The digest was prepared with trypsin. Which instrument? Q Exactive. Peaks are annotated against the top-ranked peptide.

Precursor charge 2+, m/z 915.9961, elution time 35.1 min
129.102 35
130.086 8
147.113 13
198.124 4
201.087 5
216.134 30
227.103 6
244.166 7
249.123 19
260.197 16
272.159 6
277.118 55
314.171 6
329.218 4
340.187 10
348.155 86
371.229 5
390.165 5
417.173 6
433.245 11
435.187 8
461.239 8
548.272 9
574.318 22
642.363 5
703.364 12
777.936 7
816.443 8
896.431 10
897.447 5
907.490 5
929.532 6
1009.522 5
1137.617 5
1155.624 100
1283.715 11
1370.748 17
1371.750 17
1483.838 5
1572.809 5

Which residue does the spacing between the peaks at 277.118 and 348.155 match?
Observed 71.037, residue mass 71.037, matched to alanine (A).

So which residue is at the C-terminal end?
The residue is lysine (K).

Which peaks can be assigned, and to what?
147.113: y1, 260.197: y2, 574.318: y6, 703.364: y7, 816.443: y8, 929.532: y9, 1155.624: y11, 1283.715: y12, 642.363: y12^2, 1370.748: y13, 1483.838: y14, 777.936: y15^2, 277.118: b2, 348.155: b3, 461.239: b4, 548.272: b5, 129.102: y1-18, 130.086: y1-17, 371.229: y3-18, 1137.617: y11-18, 249.123: a2, 433.245: a4, 907.490: prec-17^2, 198.124: internal SK-18, 201.087: internal EA, 216.134: internal SK, 227.103: internal PE, 272.159: internal ALS, 314.171: internal EAL, 329.218: internal LSK, 340.187: internal PEL, 1371.750: y13 13C

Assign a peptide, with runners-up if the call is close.
FEALSKPELLEGGAELK
Posterior probability: 0.99

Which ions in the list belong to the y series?
y1, y2, y6, y7, y8, y9, y11, y12, y13, y14 and y15.